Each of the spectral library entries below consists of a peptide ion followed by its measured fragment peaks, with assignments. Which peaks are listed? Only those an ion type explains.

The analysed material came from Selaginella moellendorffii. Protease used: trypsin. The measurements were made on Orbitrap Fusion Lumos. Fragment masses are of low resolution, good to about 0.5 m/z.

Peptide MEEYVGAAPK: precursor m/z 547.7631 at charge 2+
233.18 8 a2
244.21 9 y2
261.15 20 b2
315.32 10 y3
390.23 16 b3
443.37 31 y5
444.48 6 y5 isotope
525.35 9 a4
539.12 54 precursor-H2O++
542.44 16 y6
652.42 17 b5
705.60 35 y7
706.57 12 y7 isotope
780.48 11 b7
834.63 100 y8
835.61 48 y8 isotope
851.58 11 b8
963.72 20 y9
964.63 14 y9 isotope
Estimated confidence: 0.99